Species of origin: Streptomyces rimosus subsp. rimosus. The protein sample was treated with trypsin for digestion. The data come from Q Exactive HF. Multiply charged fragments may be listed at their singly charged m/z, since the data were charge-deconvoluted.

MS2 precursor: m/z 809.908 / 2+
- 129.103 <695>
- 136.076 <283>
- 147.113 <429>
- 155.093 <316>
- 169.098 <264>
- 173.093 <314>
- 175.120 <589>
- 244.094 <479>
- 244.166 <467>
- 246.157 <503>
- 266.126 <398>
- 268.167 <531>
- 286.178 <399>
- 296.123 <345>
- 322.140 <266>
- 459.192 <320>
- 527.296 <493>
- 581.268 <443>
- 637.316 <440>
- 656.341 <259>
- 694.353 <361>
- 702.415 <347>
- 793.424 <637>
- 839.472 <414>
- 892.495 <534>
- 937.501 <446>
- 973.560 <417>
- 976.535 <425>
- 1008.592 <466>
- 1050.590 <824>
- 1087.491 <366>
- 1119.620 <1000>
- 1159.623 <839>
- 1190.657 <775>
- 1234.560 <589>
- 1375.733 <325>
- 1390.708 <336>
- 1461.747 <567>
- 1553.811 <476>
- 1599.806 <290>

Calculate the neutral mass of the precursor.
First m/z − 1.00728, then × 2: 1617.801 Da.

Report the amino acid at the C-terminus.
Arginine, written R.

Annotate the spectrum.
m/z 136.08: Imm-Y
m/z 175.12: y1
m/z 244.09: b2
m/z 246.16: y2
m/z 581.27: y5
m/z 694.35: y6
m/z 793.42: y7
m/z 892.50: y8
m/z 1119.62: y11
m/z 1190.66: y12
m/z 1375.73: y14

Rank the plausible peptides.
{"DQGQAGGLVVIGYDAR": "90%"}

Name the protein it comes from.
Phosphomannomutase (SRIMR7_14780, A0ABY3Z1I0), residues 84 to 99.